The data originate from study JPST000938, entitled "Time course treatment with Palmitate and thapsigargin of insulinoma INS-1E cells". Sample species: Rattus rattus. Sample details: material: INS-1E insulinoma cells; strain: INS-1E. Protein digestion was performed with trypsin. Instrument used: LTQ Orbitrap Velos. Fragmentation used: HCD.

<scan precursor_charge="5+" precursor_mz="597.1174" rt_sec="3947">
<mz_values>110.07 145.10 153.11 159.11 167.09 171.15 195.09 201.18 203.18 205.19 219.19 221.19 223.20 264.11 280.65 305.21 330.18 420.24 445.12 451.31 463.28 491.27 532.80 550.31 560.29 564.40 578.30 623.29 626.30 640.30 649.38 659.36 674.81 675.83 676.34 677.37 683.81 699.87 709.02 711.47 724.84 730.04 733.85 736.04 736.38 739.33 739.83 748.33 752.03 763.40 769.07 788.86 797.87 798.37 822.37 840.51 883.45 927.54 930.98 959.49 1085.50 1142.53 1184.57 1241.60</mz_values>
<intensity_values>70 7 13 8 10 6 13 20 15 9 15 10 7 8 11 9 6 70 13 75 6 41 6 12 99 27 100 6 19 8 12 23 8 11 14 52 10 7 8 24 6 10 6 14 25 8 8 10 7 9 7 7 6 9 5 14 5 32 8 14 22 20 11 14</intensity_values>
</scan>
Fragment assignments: b3 (578.30) | b3-H2O (560.29) | y1 (451.31) | imm. H (110.07) | b1 (420.24) | b4 (677.37) | b2 (491.27) | y5 (927.54) | y2 (564.40) | y16+++ isotope (736.38) | y3 (711.47) | b4-H2O (659.36) | y16+++ (736.04) | y4 (840.51) | b15++ (959.49) | internal GH (195.09) | a4 (649.38) | a3 (550.31) | internal GH-CO (167.09) | intact tag (305.21) | b14++ (930.98) | b10++ (699.87) | y17+++ (769.07) | a2 (463.28) | y6++ (532.80)
Best match: [iTRAQ8plex]-DASVVGFFRDLFSDGHSEFLK[iTRAQ8plex]
Reliability: 99%
PTMs: an iTRAQ 8-plex tag on the N-terminus and an iTRAQ 8-plex tag on K21
Precursor error: -1.3 ppm
Bonds covered: 13 of 20
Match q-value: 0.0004
Protein: Protein disulfide-isomerase A3 (Pdia3, P11598)
Residues: 153-173
Order not fixed by the main ion series: G6-D10, L11-D14